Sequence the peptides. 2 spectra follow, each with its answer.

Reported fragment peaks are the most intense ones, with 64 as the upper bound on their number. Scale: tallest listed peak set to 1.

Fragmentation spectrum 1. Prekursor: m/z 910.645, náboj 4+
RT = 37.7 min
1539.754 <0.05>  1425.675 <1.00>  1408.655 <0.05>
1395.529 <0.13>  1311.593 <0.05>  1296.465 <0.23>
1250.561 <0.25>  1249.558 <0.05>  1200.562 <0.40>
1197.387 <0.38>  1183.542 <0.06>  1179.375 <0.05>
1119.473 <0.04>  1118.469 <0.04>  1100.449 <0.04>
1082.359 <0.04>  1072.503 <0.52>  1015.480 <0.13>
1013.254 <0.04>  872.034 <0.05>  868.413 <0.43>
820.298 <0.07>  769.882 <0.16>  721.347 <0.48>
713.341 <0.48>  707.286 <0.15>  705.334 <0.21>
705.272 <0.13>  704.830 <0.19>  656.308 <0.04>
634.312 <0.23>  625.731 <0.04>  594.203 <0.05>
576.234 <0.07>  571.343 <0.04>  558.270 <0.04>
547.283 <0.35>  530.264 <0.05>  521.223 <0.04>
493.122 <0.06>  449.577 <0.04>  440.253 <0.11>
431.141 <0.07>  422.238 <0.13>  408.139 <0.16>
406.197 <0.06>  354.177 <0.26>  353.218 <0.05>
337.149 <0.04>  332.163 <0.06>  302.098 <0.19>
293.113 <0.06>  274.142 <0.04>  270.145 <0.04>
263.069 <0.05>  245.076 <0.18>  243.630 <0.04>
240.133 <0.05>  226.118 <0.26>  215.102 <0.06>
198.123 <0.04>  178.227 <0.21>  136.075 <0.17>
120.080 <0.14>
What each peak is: 547.283: y5; 274.142: y5 2+; 634.312: y6 +S; 721.347: y7 +S; 868.413: y8 +F; 1015.480: y9 +F; 1072.503: y10 +G; 1200.562: y11 +Q; 1425.675: y13 +PQ; 713.341: y13 2+; 769.882: y14 2+ +I; 332.163: b3 +ALM(+15.99); 576.234: b5 +DE; 705.272: b6 +E; 820.298: b7 +D; 1082.359: b9 +M(+15.99)D; 1197.387: b10 +D; 1296.465: b11 +V; 1395.529: b12 +V; 1183.542: y11-NH3; 1311.593: y12-NH3; 656.308: y12-NH3 2+; 1408.655: y13-NH3; 704.830: y13-NH3 2+; 1179.375: b10-H2O; 198.123: int. PQ-CO; 215.102: int. DV; 226.118: int. PQ; 245.076: int. DE; 263.069: int. M(+15.99)D; 293.113: int. EY; 302.098: int. DAD; 354.177: int. PQQ; 406.197: int. EYL; 408.139: int. DEY; 431.141: int. DADE; 493.122: int. DM(+15.99)DD; 521.223: int. DEYL; 705.334: int. PQQGFF; 120.080: Imm-F; 136.075: Imm-Y
Best hit: ALM(+15.99)DEEDM(+15.99)DDVVDADEYLIPQQGFFSSPSTSR
Chance of being right: 0.99
Matched intensity: 83%; From protein: Epidermal growth factor receptor (EGFR, P00533); Location: 1000-1031; Stretches of unproven order: A1-M3, D4-E5, M8-D9, D13-L18, P20-Q21, P28-R32

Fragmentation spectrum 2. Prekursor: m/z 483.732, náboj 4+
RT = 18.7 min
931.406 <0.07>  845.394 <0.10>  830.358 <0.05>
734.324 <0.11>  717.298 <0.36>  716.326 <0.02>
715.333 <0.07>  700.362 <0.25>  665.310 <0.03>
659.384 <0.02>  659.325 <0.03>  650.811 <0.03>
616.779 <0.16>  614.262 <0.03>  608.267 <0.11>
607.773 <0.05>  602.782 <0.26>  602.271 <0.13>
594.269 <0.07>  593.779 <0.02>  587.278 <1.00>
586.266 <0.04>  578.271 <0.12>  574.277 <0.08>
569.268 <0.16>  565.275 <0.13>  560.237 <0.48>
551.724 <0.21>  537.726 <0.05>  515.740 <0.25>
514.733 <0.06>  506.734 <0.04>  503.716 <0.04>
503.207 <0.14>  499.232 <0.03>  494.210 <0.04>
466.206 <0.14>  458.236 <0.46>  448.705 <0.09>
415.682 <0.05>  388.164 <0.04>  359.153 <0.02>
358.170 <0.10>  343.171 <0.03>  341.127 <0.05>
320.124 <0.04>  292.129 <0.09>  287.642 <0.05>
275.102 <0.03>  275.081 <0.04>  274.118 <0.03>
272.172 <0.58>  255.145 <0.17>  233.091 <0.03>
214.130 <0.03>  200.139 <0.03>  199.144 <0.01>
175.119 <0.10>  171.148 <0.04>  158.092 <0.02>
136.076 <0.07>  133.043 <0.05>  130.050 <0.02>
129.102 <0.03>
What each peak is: 175.119: y1 +R; 272.172: y2 +P; 458.236: y4 +GE; 587.278: y5 +E; 700.362: y6 +L; 214.130: b2 +GR; 343.171: b3 +E; 503.207: b4 +C(+57.02); 602.271: b5 +V; 717.298: b6 +D; 359.153: b6 2+; 845.394: b7 +K; 560.237: b9 2+ +C(+57.02)N; 616.779: b10 2+ +L; 158.092: y1-NH3; 255.145: y2-NH3; 569.268: y5-H2O; 494.210: b8-H2O 2+; 551.724: b9-NH3 2+; 607.773: b10-H2O 2+; 608.267: b10-NH3 2+; 574.277: a5; 275.081: int. C(+57.02)N; 388.164: int. C(+57.02)NL; 133.043: Imm-C(cam)
Best hit: GREC(+57.02)VDKC(+57.02)NLLEGEPR
Chance of being right: 0.99
Matched intensity: 66%; From protein: Epidermal growth factor receptor (EGFR, P00533); Location: 532-547; Stretches of unproven order: G1-R2, C8-N9, G13-E14

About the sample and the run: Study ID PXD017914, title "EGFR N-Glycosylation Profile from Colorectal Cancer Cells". Organism(s): Homo sapiens. Experimental condition: material: EGFR immunoprecipitate from colorectal cancer cells (in-gel digest); extract: EGFR immunoprecipitation, ~170 kDa gel band. Proteins were subjected to digestion with trypsin. The instrument was Orbitrap Fusion, and the fragmentation method was HCD.